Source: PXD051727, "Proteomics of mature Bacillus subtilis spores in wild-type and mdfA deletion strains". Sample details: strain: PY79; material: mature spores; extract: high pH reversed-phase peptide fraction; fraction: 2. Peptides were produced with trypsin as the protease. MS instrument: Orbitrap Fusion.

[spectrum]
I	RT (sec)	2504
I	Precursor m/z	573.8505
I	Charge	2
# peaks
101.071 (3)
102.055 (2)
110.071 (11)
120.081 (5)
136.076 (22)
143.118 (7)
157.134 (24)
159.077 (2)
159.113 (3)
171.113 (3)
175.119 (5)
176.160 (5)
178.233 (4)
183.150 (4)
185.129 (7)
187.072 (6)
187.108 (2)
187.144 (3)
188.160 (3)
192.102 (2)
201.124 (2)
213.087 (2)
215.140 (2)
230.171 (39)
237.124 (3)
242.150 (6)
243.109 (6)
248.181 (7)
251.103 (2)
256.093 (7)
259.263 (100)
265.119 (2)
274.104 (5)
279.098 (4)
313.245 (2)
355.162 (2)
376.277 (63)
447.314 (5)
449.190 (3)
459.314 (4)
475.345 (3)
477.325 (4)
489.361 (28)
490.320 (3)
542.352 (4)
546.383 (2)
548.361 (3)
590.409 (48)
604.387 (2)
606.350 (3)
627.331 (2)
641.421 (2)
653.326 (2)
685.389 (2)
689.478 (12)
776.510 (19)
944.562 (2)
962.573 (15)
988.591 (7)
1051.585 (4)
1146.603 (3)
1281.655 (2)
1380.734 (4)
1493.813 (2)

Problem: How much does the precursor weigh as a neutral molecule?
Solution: It is 1145.686 Da, since (m/z − 1.00728) × 2 gives that value.

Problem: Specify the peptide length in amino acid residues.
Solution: 9 amino acid residues.

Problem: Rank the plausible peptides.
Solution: AIGESVTLK[TMT6plex] (confidence 99%)

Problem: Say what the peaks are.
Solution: 102.055 imm E, 157.134 a2, 185.129 b2, 230.171 cleaved tag, 242.150 b3, 256.093 int. GES-H2O, 274.104 int. GES, 376.277 y1, 489.361 y2, 590.409 y3, 689.478 y4, 776.510 y5, 944.562 y7-H2O, 962.573 y7

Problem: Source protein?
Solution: Aspartate--tRNA(Asp/Asn) ligase (aspS, O32038), residues 15 to 23.

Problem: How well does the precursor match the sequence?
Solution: The m/z should be 573.8502 in theory, so the error is +0.5 ppm.